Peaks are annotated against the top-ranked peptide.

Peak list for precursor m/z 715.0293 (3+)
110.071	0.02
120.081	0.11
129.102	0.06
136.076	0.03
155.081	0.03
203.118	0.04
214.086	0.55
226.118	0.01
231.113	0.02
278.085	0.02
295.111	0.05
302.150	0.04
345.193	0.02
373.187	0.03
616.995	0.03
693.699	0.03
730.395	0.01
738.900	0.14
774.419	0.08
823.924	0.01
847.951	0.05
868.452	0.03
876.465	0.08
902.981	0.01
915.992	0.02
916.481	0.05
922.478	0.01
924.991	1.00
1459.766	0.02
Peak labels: {"y8": 922.478, "y13++": 738.900, "y14++": 774.419, "y15++": 847.951, "y16++": 876.465, "y17++": 924.991, "y17+++": 616.995, "b2": 295.111, "y13-NH3": 1459.766, "y17-H2O++": 915.992, "y17-NH3++": 916.481, "b2-CH4SO": 231.113, "precursor-CH4SO+++": 693.699, "int(PG)": 155.081, "int(PGF)": 302.150, "int(PGFA)": 373.187, "immonium F": 120.081, "immonium Y": 136.076}
Sequence: FM[+15.9949]PGFAPLTSRGSQQYRAL - fairly confident
Mods: oxidation on M2
Theoretical neutral mass: 2142.0680 Da
Error: -0.9 ppm
Cleavages seen: 6 of 18
Precursor neutral mass: 2142.066 Da
Order taken from the database: F1-M2, P7-R11, G12-L19

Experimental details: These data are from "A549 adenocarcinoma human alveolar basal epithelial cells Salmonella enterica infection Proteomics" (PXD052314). Organisms in this study: Escherichia coli and Homo sapiens. Conditions of this sample: strain: A549; material: cells. Digestion protocol: none (no protease). Instrument: Orbitrap Exploris 480; fragmentation: HCD.